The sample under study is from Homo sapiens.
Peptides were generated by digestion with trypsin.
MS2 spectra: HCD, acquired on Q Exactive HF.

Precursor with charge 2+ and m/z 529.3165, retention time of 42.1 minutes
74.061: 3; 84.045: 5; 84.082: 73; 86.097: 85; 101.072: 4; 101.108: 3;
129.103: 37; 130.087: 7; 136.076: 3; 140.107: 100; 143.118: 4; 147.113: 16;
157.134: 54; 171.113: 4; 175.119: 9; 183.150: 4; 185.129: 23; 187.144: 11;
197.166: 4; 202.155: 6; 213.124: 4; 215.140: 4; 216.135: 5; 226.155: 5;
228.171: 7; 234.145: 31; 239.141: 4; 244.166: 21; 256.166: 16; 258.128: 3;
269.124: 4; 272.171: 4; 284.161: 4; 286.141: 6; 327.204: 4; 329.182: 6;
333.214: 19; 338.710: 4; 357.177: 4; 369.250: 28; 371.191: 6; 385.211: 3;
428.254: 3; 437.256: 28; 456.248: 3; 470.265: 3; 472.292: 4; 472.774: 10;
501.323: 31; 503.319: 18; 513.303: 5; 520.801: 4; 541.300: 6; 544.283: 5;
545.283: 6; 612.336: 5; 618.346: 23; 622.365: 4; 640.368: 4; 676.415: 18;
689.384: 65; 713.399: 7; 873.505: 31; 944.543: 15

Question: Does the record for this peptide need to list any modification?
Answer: Reportable modification: yes; propionylation on K3.

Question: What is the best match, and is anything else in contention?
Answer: LAK(prop)ADGIVSK
ID confidence: 90%
Competing matches: n/a

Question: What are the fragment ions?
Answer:
  84.082 immonium K-NH3
  86.097 immonium L/I
  101.108 immonium K
  129.103 y1-H2O
  130.087 y1-NH3
  143.118 int GI-CO
  147.113 y1
  157.134 a2
  171.113 int GI
  185.129 b2
  216.135 y2-H2O
  228.171 int AK(prop)-CO
  234.145 y2
  256.166 int AK(prop)
  286.141 int DGI
  327.204 int AK(prop)A
  333.214 y3
  357.177 int ADGI
  369.250 b3
  371.191 int K(prop)AD
  385.211 int DGIV
  428.254 y8-H2O^2+
  437.256 y8^2+
  472.774 y9^2+
  503.319 y5
  520.801 prec-NH3^2+
  612.336 b6
  618.346 y6
  689.384 y7
  873.505 y8
  944.543 y9